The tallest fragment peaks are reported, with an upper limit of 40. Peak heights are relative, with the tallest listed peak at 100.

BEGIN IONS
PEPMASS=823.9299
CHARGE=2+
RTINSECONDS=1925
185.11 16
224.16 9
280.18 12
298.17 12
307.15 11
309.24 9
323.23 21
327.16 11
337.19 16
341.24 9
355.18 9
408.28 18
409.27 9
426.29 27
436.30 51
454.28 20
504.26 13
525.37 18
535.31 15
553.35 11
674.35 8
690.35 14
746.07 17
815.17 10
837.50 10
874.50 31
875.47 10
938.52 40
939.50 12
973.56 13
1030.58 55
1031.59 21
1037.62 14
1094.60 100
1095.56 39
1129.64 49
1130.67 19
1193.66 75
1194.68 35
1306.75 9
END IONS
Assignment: VGPSIVGVTM[+15.9949]SVQNSR
Probability: 99%
Runners-up: none found
Chemical formula: C68H119N21O24S; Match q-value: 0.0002; Neutral mass: 1645.845 Da
Interpreted peaks: 323.23 [b4-H2O], 341.24 [b4], 426.29 [a5], 436.30 [b5-H2O], 454.28 [b5], 504.26 [y4], 525.37 [a6], 535.31 [b6-H2O], 553.35 [b6], 690.35 [y6], 746.07 [y14++], 815.17 [prec-H2O++], 837.50 [y7], 938.52 [y8], 939.50 [y8 M+1], 1037.62 [y9], 1094.60 [y10], 1095.56 [y10 M+1], 1193.66 [y11], 1194.68 [y11 M+1], 1306.75 [y12]

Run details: A four-species synthetic wetland community (cellulolytic fermenter, sulfate reducer, hydrogenotrophic and acetoclastic methanogens) was grown on cellulose for 7 days, with or without daily sulfate addition, to study cross-feeding and the response to sulfate intrusion. Sample details: organism: Ruminiclostridium cellulolyticum + Desulfovibrio vulgaris + Methanospirillum hungatei + Methanosaeta concilii; strain: H10 + Hildenborough + JF-1 + GP6; material: cells (quad-culture cell pellet); medium: modified VM medium with 10 g/L cellulose. Proteolytic enzyme: trypsin. Acquisition details: instrument LTQ Orbitrap Elite, fragmentation HCD. Fragments were measured at unit resolution, so match them within 0.5 m/z.